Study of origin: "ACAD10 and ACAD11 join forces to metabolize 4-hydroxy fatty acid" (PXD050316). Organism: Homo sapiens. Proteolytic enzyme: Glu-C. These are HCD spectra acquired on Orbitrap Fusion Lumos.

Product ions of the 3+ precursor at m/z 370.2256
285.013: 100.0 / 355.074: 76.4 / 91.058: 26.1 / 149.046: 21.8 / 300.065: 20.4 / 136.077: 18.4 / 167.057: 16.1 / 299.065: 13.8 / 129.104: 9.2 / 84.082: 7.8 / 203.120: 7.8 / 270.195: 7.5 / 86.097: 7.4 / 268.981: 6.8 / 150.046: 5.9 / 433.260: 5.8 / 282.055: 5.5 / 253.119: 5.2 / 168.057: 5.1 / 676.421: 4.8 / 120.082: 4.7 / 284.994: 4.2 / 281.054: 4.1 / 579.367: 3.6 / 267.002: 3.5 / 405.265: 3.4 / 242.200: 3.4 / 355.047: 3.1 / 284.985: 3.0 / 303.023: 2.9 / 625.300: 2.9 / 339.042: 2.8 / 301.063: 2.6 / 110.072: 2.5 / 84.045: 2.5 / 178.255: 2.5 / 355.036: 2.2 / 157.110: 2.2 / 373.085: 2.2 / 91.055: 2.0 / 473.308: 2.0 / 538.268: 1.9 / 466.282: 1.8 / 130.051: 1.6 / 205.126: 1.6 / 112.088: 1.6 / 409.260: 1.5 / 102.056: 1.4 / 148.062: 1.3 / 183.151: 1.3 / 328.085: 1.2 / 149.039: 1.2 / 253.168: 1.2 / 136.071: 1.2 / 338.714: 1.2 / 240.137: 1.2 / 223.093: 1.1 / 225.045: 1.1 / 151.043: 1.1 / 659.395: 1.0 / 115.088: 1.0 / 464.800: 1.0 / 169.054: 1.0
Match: RLYPLRKY
Certainty: 90%
Modifications: none | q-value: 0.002 | Source protein: Large ribosomal subunit protein uL29 (RPL35, P42766) | Protein positions: 112-119 | Taxon: Homo sapiens | Precursor neutral mass: 1107.655 Da | Specificity: one end was not made by the enzyme | Order taken from the database: R1-L2, R6-Y8
Annotated peaks: [(136.077, "Imm-Y"), (84.082, "Imm-K-NH3"), (270.195, "b2"), (86.097, "Imm-L/I"), (433.260, "b3"), (676.421, "y5"), (579.367, "y4"), (405.265, "a3"), (242.200, "a2"), (466.282, "y3"), (112.088, "Imm-R-NH3"), (253.168, "b2-NH3"), (338.714, "y5++"), (659.395, "y5-NH3")]